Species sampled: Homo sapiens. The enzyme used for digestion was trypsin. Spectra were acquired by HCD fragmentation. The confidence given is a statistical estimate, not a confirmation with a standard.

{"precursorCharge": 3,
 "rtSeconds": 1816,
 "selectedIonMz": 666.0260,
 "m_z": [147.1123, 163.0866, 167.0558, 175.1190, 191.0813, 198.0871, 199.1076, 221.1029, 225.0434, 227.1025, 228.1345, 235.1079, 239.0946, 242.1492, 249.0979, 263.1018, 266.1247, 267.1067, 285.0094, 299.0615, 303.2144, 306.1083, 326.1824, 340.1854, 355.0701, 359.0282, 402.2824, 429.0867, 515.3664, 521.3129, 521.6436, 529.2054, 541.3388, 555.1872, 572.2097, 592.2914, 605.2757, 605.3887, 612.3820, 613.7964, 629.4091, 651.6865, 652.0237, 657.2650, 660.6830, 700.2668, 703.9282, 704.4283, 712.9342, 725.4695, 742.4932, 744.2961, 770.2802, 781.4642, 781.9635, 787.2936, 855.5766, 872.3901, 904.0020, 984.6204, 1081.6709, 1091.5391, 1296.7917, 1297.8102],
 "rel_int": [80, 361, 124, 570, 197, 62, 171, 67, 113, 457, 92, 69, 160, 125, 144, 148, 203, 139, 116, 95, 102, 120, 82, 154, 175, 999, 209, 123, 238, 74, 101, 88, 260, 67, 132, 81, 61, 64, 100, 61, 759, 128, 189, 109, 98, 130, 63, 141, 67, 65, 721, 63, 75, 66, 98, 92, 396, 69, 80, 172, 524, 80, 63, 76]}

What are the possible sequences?
#1 (carb)-FDEHQSKPEILNLVKR | 99%

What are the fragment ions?
163.09 = a1, 175.12 = y1, 191.08 = b1, 199.11 = int(PE-CO), 227.10 = int(PE), 228.13 = int(LN), 249.10 = int(EH-H2O), 266.12 = int(HQ), 267.11 = int(EH), 303.21 = y2, 306.11 = b2, 340.19 = int(PEI), 402.28 = y3, 515.37 = y4, 521.31 = y13(3+), 521.64 = y13(3+)+i, 541.34 = y9(2+), 572.21 = b4, 605.39 = y10(2+), 612.38 = y5-NH3, 629.41 = y5, 700.27 = b5, 703.93 = y12-H2O(2+), 712.93 = y12(2+), 725.47 = y6-NH3, 742.49 = y6, 770.28 = b6-NH3, 781.46 = y13(2+), 781.96 = y13(2+)+i, 787.29 = b6, 855.58 = y7, 984.62 = y8, 1081.67 = y9, 1296.79 = y11